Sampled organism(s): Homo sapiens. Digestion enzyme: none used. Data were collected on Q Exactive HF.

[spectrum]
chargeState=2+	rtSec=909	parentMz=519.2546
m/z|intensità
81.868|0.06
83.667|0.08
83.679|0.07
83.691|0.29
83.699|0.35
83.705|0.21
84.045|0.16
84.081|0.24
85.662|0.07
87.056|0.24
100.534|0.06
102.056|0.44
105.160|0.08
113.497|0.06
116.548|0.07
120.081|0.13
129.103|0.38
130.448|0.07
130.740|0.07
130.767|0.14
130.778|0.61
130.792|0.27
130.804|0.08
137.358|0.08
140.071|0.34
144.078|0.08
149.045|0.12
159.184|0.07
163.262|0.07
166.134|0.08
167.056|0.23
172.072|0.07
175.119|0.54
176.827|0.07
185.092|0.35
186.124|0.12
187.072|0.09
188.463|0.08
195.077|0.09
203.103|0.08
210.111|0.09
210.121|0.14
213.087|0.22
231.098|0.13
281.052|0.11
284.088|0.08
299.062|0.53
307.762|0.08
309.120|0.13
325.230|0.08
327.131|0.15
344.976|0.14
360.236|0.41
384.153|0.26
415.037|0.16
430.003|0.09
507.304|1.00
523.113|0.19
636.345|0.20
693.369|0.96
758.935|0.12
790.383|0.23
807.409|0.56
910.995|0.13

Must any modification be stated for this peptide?
No reportable modification.

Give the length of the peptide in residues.
Its length is 9 residues.

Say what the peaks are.
175.119 is y1 +R | 360.236 is y3 +GK | 507.304 is y4 +F | 636.345 is y5 +E | 693.369 is y6 +G | 807.409 is y7 +N | 231.098 is b2 +ET | 790.383 is y7-NH3 | 213.087 is b2-H2O | 327.131 is b3-H2O | 384.153 is b4-H2O | 102.056 is a1 | 203.103 is a2 | 144.078 is int NG-CO | 172.072 is int NG | 186.124 is int GK | 187.072 is int GE | 84.045 is imm. E-H2O | 84.081 is imm. K-NH3 | 87.056 is imm. N | 120.081 is imm. F

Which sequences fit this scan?
- ETNGEFGKR (very strong)

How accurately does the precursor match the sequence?
Calc. m/z 519.2542, error +0.8 ppm.

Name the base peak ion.
The peak at m/z 507.304 comes from y4, that is, the last 4 residues (FGKR), charge 1+.

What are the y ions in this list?
y1, y3, y4, y5, y6 and y7.

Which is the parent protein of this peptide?
Heterogeneous nuclear ribonucleoprotein K (HNRNPK, P61978), residues 14 to 22.